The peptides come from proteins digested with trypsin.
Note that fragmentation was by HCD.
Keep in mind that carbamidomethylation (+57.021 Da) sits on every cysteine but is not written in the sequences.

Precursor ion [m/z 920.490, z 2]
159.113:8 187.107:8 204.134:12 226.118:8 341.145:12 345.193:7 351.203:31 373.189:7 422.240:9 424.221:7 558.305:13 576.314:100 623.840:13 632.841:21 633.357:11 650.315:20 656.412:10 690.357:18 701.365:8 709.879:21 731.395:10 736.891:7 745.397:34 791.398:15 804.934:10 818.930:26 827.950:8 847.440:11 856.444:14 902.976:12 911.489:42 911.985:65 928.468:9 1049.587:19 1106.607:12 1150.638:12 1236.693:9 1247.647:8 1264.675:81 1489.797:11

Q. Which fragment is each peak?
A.
a(2) 159.11
b(2) 187.11
y(2) 204.13
internal-PGA 226.12
y(3) 351.20
internal-PGAF 373.19
y(4) 422.24
y(6) 576.31
b(11)-H2O(2+) 623.84
b(11)(2+) 632.84
b(6) 656.41
y(7) 690.36
b(13)-NH3(2+) 701.37
b(13)(2+) 709.88
b(14)-NH3(2+) 736.89
b(14)(2+) 745.40
y(8) 791.40
b(15)(2+) 818.93
b(16)(2+) 847.44
parent-H2O(2+) 911.49
parent-NH3(2+) 911.99
y(9) 928.47
b(9) 1049.59
b(10) 1150.64
b(11)-NH3 1247.65
b(11) 1264.68
b(14) 1489.80

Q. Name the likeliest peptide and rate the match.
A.
1) SVLSIRQQHTNPGAFGK, probability 99%

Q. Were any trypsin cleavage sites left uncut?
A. The enzyme failed to cut after R6, giving a count of 1.